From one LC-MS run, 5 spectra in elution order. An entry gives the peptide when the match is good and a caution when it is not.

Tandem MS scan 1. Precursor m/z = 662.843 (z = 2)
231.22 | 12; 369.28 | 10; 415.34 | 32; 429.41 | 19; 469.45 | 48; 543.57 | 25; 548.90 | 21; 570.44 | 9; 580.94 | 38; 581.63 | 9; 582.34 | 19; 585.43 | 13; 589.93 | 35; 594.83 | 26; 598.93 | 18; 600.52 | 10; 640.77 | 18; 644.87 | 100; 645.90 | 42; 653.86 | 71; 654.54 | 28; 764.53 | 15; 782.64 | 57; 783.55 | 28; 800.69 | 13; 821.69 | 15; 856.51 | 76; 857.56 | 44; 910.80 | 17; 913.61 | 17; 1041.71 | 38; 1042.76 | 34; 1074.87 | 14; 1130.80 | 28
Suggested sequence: HGGYKPTDK(cam)HK
How sure: 0.70
Alternatives: something unlisted (confidence 0.30)
Peak labels:
231.22 | 12 ?; 369.28 | 10 ?; 415.34 | 32 b4; 429.41 | 19 ?; 469.45 | 48 y3; 543.57 | 25 b5; 548.90 | 21 ?; 570.44 | 9 ?; 580.94 | 38 ?; 581.63 | 9 ?; 582.34 | 19 ?; 585.43 | 13 ?; 589.93 | 35 b10++; 594.83 | 26 ?; 598.93 | 18 ?; 600.52 | 10 ?; 640.77 | 18 ?; 644.87 | 100 ?; 645.90 | 42 ?; 653.86 | 71 prec-H2O++; 654.54 | 28 ?; 764.53 | 15 y6-H2O; 782.64 | 57 y6; 783.55 | 28 y6 isotope; 800.69 | 13 ?; 821.69 | 15 ?; 856.51 | 76 b8; 857.56 | 44 b8 isotope; 910.80 | 17 y7; 913.61 | 17 ?; 1041.71 | 38 b9; 1042.76 | 34 ?; 1074.87 | 14 ?; 1130.80 | 28 y9

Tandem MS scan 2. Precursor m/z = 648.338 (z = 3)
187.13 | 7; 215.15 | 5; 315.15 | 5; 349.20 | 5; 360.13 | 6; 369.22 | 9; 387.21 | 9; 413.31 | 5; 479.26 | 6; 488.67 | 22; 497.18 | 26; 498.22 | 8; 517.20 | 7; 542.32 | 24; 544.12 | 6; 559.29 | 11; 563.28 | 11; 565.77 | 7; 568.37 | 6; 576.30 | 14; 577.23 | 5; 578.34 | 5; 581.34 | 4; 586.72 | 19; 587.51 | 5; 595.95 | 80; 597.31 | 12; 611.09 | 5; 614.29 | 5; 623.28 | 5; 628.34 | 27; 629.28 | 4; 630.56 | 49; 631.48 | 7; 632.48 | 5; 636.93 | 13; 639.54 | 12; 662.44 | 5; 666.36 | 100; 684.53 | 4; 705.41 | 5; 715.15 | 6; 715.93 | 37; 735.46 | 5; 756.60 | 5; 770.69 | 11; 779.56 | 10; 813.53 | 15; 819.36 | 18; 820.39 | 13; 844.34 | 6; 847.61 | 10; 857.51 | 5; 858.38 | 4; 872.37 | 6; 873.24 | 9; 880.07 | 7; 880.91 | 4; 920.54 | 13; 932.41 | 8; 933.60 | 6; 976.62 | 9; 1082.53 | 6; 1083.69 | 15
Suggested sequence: LAELK(cam)SNPTLNEYHTR
How sure: 0.45
Alternatives: (cam)-LAELKSNPTLNEYHTR (confidence 0.15); LAE(cam)LKSNPTLNEYHTR (confidence 0.10); something unlisted (confidence 0.30)
Too few site-determining ions to place the modification firmly.
Peak labels, taking the likeliest candidate:
187.13 | 7 ?; 215.15 | 5 ?; 315.15 | 5 ?; 349.20 | 5 ?; 360.13 | 6 ?; 369.22 | 9 ?; 387.21 | 9 ?; 413.31 | 5 y3; 479.26 | 6 ?; 488.67 | 22 ?; 497.18 | 26 ?; 498.22 | 8 ?; 517.20 | 7 y8++; 542.32 | 24 ?; 544.12 | 6 ?; 559.29 | 11 y4-NH3; 563.28 | 11 b10++; 565.77 | 7 y9++; 568.37 | 6 ?; 576.30 | 14 y4; 577.23 | 5 y4 isotope; 578.34 | 5 ?; 581.34 | 4 ?; 586.72 | 19 ?; 587.51 | 5 ?; 595.95 | 80 ?; 597.31 | 12 ?; 611.09 | 5 ?; 614.29 | 5 ?; 623.28 | 5 ?; 628.34 | 27 ?; 629.28 | 4 ?; 630.56 | 49 ?; 631.48 | 7 ?; 632.48 | 5 ?; 636.93 | 13 ?; 639.54 | 12 ?; 662.44 | 5 ?; 666.36 | 100 y11++; 684.53 | 4 b12++; 705.41 | 5 y5; 715.15 | 6 ?; 715.93 | 37 ?; 735.46 | 5 ?; 756.60 | 5 ?; 770.69 | 11 ?; 779.56 | 10 ?; 813.53 | 15 b7; 819.36 | 18 y6; 820.39 | 13 ?; 844.34 | 6 ?; 847.61 | 10 ?; 857.51 | 5 ?; 858.38 | 4 ?; 872.37 | 6 ?; 873.24 | 9 ?; 880.07 | 7 y14++; 880.91 | 4 ?; 920.54 | 13 ?; 932.41 | 8 y7; 933.60 | 6 y7 isotope; 976.62 | 9 ?; 1082.53 | 6 ?; 1083.69 | 15 ?

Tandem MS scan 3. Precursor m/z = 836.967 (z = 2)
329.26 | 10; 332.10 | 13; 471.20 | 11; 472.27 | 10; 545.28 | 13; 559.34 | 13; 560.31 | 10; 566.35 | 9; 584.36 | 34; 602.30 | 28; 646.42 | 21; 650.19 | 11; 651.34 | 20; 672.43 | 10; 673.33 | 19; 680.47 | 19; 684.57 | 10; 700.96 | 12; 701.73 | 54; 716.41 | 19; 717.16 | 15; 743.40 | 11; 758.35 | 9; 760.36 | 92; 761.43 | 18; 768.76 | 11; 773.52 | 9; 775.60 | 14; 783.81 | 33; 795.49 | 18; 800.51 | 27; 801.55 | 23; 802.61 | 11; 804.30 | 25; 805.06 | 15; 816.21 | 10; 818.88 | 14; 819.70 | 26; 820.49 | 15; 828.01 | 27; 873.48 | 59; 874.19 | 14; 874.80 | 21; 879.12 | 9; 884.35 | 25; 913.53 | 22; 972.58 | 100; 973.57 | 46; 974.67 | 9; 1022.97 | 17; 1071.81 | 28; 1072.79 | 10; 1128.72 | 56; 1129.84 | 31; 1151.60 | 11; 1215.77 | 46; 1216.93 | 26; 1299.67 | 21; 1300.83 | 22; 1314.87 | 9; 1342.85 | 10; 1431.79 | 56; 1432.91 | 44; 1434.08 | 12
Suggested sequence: (cam)-AISESGVVINTNVGKK
How sure: 0.55
Alternatives: something unlisted (confidence 0.45)
Peak labels:
329.26 | 10 b3; 332.10 | 13 ?; 471.20 | 11 ?; 472.27 | 10 ?; 545.28 | 13 b5 or y5; 559.34 | 13 ?; 560.31 | 10 ?; 566.35 | 9 ?; 584.36 | 34 b6-H2O; 602.30 | 28 b6; 646.42 | 21 y6; 650.19 | 11 ?; 651.34 | 20 ?; 672.43 | 10 ?; 673.33 | 19 a7 or y13++; 680.47 | 19 ?; 684.57 | 10 ?; 700.96 | 12 ?; 701.73 | 54 ?; 716.41 | 19 y14++; 717.16 | 15 ?; 743.40 | 11 y7-NH3; 758.35 | 9 ?; 760.36 | 92 y7; 761.43 | 18 y7 isotope; 768.76 | 11 ?; 773.52 | 9 ?; 775.60 | 14 ?; 783.81 | 33 ?; 795.49 | 18 ?; 800.51 | 27 b8; 801.55 | 23 ?; 802.61 | 11 ?; 804.30 | 25 ?; 805.06 | 15 ?; 816.21 | 10 ?; 818.88 | 14 ?; 819.70 | 26 ?; 820.49 | 15 ?; 828.01 | 27 prec-H2O++; 873.48 | 59 y8; 874.19 | 14 ?; 874.80 | 21 ?; 879.12 | 9 ?; 884.35 | 25 ?; 913.53 | 22 b9; 972.58 | 100 y9; 973.57 | 46 y9 isotope; 974.67 | 9 ?; 1022.97 | 17 ?; 1071.81 | 28 y10; 1072.79 | 10 y10 isotope; 1128.72 | 56 y11; 1129.84 | 31 y11 isotope; 1151.60 | 11 ?; 1215.77 | 46 y12; 1216.93 | 26 y12 isotope; 1299.67 | 21 ?; 1300.83 | 22 ?; 1314.87 | 9 ?; 1342.85 | 10 ?; 1431.79 | 56 y14; 1432.91 | 44 y14 isotope; 1434.08 | 12 ?

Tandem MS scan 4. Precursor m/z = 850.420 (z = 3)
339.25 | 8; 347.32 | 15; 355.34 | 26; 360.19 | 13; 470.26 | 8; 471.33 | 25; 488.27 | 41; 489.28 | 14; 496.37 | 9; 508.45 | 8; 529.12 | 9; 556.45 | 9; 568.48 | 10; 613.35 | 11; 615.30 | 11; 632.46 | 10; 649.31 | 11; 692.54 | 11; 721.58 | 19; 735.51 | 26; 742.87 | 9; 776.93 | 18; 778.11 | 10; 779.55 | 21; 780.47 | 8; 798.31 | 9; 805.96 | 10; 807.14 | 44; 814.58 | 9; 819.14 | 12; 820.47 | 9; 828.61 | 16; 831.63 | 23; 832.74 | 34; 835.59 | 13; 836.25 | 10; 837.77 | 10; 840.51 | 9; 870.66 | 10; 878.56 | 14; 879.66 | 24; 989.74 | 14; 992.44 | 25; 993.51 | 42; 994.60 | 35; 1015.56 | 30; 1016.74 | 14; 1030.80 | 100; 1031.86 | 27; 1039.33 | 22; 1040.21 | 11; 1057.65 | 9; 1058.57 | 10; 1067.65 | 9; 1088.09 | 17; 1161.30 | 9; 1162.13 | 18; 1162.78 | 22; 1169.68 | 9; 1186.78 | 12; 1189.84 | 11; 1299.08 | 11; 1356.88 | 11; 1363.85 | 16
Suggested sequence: KPFDPENTKQAEFHVDESTTVK with an M+2 precursor
How sure: 0.90
Peak labels:
339.25 | 8 ?; 347.32 | 15 y3; 355.34 | 26 b3-H2O; 360.19 | 13 ?; 470.26 | 8 b4-H2O; 471.33 | 25 b4-NH3; 488.27 | 41 b4; 489.28 | 14 b4 isotope; 496.37 | 9 ?; 508.45 | 8 y9++; 529.12 | 9 ?; 556.45 | 9 ?; 568.48 | 10 ?; 613.35 | 11 ?; 615.30 | 11 ?; 632.46 | 10 ?; 649.31 | 11 ?; 692.54 | 11 ?; 721.58 | 19 ?; 735.51 | 26 ?; 742.87 | 9 ?; 776.93 | 18 ?; 778.11 | 10 ?; 779.55 | 21 y7; 780.47 | 8 y7 isotope; 798.31 | 9 ?; 805.96 | 10 ?; 807.14 | 44 y21+++; 814.58 | 9 ?; 819.14 | 12 ?; 820.47 | 9 ?; 828.61 | 16 b7; 831.63 | 23 ?; 832.74 | 34 ?; 835.59 | 13 b14++; 836.25 | 10 ?; 837.77 | 10 ?; 840.51 | 9 ?; 870.66 | 10 ?; 878.56 | 14 y8; 879.66 | 24 ?; 989.74 | 14 ?; 992.44 | 25 ?; 993.51 | 42 ?; 994.60 | 35 ?; 1015.56 | 30 y9; 1016.74 | 14 y9 isotope; 1030.80 | 100 y18++; 1031.86 | 27 ?; 1039.33 | 22 ?; 1040.21 | 11 ?; 1057.65 | 9 b9; 1058.57 | 10 ?; 1067.65 | 9 ?; 1088.09 | 17 y19++; 1161.30 | 9 ?; 1162.13 | 18 ?; 1162.78 | 22 y10; 1169.68 | 9 ?; 1186.78 | 12 ?; 1189.84 | 11 ?; 1299.08 | 11 ?; 1356.88 | 11 ?; 1363.85 | 16 ?

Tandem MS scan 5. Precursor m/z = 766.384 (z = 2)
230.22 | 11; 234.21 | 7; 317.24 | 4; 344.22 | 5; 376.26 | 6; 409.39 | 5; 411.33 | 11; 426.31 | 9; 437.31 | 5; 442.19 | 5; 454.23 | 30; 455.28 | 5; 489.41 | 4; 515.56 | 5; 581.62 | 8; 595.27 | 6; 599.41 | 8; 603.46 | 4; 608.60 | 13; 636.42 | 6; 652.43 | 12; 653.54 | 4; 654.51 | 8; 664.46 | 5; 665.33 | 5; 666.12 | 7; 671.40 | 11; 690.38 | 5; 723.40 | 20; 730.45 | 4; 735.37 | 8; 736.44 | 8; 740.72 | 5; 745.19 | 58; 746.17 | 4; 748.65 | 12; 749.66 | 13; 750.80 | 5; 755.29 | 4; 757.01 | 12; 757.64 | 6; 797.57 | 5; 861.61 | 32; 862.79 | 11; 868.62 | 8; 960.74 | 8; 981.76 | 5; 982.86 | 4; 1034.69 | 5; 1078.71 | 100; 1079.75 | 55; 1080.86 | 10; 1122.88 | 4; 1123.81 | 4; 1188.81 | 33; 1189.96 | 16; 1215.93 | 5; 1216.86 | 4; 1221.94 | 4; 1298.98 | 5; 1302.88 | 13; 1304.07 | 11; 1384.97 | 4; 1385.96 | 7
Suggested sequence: (carb)-C(cam)LHPLASETFVSK
How sure: 0.80
Alternatives: something unlisted (confidence 0.20)
Peak labels:
230.22 | 11 ?; 234.21 | 7 y2; 317.24 | 4 b2; 344.22 | 5 ?; 376.26 | 6 ?; 409.39 | 5 ?; 411.33 | 11 ?; 426.31 | 9 a3; 437.31 | 5 ?; 442.19 | 5 ?; 454.23 | 30 b3; 455.28 | 5 b3 isotope; 489.41 | 4 ?; 515.56 | 5 ?; 581.62 | 8 ?; 595.27 | 6 ?; 599.41 | 8 ?; 603.46 | 4 ?; 608.60 | 13 y11++; 636.42 | 6 a5; 652.43 | 12 ?; 653.54 | 4 ?; 654.51 | 8 ?; 664.46 | 5 b5; 665.33 | 5 ?; 666.12 | 7 ?; 671.40 | 11 ?; 690.38 | 5 ?; 723.40 | 20 ?; 730.45 | 4 ?; 735.37 | 8 b6; 736.44 | 8 ?; 740.72 | 5 ?; 745.19 | 58 ?; 746.17 | 4 ?; 748.65 | 12 ?; 749.66 | 13 ?; 750.80 | 5 ?; 755.29 | 4 ?; 757.01 | 12 ?; 757.64 | 6 prec-H2O++; 797.57 | 5 y7; 861.61 | 32 ?; 862.79 | 11 ?; 868.62 | 8 y8; 960.74 | 8 ?; 981.76 | 5 y9; 982.86 | 4 y9 isotope; 1034.69 | 5 b9-H2O; 1078.71 | 100 y10; 1079.75 | 55 y10 isotope; 1080.86 | 10 ?; 1122.88 | 4 ?; 1123.81 | 4 ?; 1188.81 | 33 ?; 1189.96 | 16 ?; 1215.93 | 5 ?; 1216.86 | 4 ?; 1221.94 | 4 ?; 1298.98 | 5 ?; 1302.88 | 13 ?; 1304.07 | 11 ?; 1384.97 | 4 ?; 1385.96 | 7 ?

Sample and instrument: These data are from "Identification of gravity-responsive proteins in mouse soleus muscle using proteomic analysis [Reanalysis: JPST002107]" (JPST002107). The sample was sourced from Mus musculus. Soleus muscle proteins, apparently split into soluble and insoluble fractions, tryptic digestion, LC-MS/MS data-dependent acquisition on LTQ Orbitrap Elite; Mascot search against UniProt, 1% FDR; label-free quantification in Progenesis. Proteins were cut into peptides with trypsin. Tandem mass spectra were obtained on LTQ Orbitrap Elite by means of CID fragmentation. Fragments were measured at unit resolution, so match them within 0.5 m/z.